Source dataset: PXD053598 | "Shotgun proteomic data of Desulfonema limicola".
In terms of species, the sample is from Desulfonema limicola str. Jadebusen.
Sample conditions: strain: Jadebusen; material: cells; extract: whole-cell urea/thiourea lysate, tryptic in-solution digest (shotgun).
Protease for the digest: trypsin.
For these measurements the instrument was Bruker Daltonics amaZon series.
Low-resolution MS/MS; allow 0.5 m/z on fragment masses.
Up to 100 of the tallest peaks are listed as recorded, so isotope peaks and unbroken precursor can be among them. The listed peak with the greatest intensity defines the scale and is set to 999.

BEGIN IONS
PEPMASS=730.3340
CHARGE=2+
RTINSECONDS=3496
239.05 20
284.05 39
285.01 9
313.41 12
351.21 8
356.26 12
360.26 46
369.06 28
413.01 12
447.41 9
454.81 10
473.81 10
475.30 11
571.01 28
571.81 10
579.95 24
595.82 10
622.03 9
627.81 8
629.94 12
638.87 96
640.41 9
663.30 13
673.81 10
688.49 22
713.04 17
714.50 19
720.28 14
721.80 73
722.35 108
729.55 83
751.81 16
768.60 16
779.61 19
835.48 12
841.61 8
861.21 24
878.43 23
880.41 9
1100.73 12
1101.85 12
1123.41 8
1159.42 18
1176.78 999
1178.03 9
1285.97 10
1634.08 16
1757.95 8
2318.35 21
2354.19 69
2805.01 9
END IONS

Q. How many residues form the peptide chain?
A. It contains 15 residues.

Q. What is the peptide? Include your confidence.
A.
1. IAVPSNGTGGMDGQR	99%

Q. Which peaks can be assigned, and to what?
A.
- b3, 284.05
- y3, 360.26
- y4, 475.30
- y12-H2O^2, 579.95
- y6, 663.30
- b8-H2O, 722.35
- y9-NH3, 861.21
- y9, 878.43
- y12, 1176.78

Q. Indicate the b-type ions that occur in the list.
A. b3.

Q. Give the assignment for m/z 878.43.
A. The peak at m/z 878.43 is y9: the last 9 residues (GTGGMDGQR), charge 1+.